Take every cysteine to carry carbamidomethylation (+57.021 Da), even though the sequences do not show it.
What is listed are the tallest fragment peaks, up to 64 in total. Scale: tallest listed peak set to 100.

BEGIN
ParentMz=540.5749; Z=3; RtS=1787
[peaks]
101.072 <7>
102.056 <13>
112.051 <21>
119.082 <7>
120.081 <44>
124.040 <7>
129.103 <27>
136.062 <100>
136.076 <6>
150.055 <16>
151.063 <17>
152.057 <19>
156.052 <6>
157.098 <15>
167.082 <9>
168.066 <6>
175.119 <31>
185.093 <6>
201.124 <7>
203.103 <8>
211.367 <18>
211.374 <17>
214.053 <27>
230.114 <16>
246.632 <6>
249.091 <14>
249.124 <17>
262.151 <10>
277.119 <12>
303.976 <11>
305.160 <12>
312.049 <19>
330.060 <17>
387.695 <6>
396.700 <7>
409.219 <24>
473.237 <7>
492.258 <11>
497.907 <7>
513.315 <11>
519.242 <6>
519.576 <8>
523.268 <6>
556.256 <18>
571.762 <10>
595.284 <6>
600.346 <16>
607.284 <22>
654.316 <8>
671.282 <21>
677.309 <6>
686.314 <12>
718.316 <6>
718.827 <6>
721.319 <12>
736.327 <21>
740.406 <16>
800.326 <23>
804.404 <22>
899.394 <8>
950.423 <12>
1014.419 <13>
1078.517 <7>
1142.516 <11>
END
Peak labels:
* 175.119 = y1 +R
* 262.151 = y2 +S
* 409.219 = y3 +F
* 556.256 = y4 +M(ox)
* 671.282 = y5 +D
* 800.326 = y6 +E
* 899.394 = y7 +V
* 1014.419 = y8 +D
* 1142.516 = y9 +K
* 571.762 = y9^2
* 686.314 = y11^2 +TQ
* 249.091 = b2 +TM(ox)
* 721.319 = b6
* 492.258 = y4-64
* 607.284 = y5-64
* 736.327 = y6-64
* 950.423 = y8-64
* 1078.517 = y9-64
* 654.316 = y11-64^2
* 677.309 = y11-18^2
* 185.093 = b2-64
* 519.242 = parent-64^3
* 473.237 = TQKD internal
* 101.072 = imm(Q)
* 102.056 = imm(E)
* 120.081 = imm(F)
* 519.576 = parent-64^3 iso1
Candidate: TM(ox)TQKDVEDM(ox)FSR
Match confidence: 0.99
Could also be: none
Mods: oxidation on M2 and oxidation on M10; Chemical formula: C65H106N18O26S2; Intensity explained: 41%; Bond coverage: 10 of 12; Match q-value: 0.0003; Protein match: ELAV-like protein 1 (Elavl1, P70372); Species: Mus musculus

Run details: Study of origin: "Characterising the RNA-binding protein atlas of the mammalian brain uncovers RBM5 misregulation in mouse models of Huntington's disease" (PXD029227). The sample material stems from Mus musculus. Recorded for this sample: material: brain hemisphere dissociated cells; genotype: wild type (R6/2 littermate); treatment: UV cross-linked (254 nm); extract: oligo(dT) pull-down of RNA-bound peptides; method: Q Exactive HF, C18 nanoLC, DDA. Peptides were produced with trypsin as the protease. How were the ions fragmented? By HCD.